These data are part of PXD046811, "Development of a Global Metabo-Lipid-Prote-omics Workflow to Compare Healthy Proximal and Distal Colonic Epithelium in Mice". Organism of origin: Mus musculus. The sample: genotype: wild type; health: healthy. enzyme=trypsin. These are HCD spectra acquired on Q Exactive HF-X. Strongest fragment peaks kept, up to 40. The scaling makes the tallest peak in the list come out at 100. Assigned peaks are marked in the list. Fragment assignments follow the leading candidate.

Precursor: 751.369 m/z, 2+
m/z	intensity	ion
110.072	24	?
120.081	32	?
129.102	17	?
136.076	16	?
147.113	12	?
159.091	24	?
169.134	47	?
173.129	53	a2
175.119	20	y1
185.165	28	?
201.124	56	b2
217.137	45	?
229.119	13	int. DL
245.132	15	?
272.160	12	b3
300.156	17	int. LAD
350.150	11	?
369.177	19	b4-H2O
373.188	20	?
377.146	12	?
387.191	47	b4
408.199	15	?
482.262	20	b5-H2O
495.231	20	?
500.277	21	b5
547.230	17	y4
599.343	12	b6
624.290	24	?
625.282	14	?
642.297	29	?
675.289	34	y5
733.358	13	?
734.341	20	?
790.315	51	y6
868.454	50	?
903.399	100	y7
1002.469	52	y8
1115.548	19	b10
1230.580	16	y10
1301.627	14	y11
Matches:
1) SLADLVLDQC[+57.0215]PDR	very strong, 99%
Molecular formula: C62H104N18O23S; Monoisotopic mass: 1500.7242 Da; Intensity explained: 55%; Bonds covered: 10 of 12; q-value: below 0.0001; Protein match: NACHT, LRR and PYD domains-containing protein 6 (Nlrp6, Q91WS2); Protein's organism: Mus musculus; Observed mass: 1500.723 Da; Order taken from the database: S1-L2, P11-D12